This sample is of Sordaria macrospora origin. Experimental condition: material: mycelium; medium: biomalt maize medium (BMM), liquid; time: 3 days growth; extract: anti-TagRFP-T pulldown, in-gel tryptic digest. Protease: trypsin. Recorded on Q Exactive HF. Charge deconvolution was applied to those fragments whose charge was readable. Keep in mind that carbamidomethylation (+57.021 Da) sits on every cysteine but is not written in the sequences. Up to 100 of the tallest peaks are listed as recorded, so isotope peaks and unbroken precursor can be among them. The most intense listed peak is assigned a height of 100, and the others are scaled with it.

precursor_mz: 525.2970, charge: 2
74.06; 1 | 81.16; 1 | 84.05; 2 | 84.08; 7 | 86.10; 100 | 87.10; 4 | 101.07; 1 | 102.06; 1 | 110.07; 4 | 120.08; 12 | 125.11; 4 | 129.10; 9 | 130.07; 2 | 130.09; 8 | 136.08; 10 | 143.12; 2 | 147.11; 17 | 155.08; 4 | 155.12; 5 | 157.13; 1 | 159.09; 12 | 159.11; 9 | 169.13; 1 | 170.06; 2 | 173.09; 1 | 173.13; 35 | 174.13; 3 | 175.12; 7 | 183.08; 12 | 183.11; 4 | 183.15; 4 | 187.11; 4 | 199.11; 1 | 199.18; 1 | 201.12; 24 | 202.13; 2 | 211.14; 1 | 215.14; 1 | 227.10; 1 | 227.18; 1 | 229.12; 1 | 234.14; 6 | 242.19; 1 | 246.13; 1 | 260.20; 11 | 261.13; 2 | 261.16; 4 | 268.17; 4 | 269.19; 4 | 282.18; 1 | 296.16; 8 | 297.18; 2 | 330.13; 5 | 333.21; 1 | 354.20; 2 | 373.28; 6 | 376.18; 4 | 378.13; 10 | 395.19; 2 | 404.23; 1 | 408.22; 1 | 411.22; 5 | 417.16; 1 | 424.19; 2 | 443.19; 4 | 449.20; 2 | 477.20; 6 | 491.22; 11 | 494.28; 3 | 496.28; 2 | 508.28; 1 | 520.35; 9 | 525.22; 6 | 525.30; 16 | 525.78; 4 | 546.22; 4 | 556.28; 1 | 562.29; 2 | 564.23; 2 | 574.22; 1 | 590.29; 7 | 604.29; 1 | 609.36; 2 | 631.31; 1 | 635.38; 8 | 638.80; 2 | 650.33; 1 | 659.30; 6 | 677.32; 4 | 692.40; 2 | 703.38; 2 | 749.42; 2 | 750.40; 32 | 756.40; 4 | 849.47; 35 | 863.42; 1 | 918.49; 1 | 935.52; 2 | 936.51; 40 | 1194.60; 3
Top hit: LSVN(deam)DFLIK
Estimated probability: 0.99
Other possibilities: none close
Mods: deamidation on N4
Theoretical neutral mass: 1048.5805 Da
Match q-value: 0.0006
Organism: Sordaria macrospora
Measured neutral mass: 1048.579 Da
Order taken from the database: none
Annotated peaks:
84.08  imm K-NH3
86.10  imm L/I
87.10  imm L/I isotope
120.08  imm F
129.10  y1-H2O
130.09  y1-NH3
147.11  y1
159.11  int. SV-CO
173.13  a2
174.13  a2 isotope
183.11  b2-H2O
187.11  int. SV
199.18  int. LI-CO
201.12  b2
202.13  b2 isotope
227.18  int. LI
242.19  y2-H2O
260.20  y2
261.16  int. FL
282.18  b3-H2O
330.13  int. VN(deam)D
373.28  y3
376.18  int. DFL
378.13  int. N(deam)DF
417.16  int. SVN(deam)D
477.20  int. VN(deam)DF
491.22  int. N(deam)DFL
520.35  y4
525.30  precursor 2+
635.38  y5
659.30  b6-H2O
677.32  b6
750.40  y6
849.47  y7
918.49  y8-H2O
936.51  y8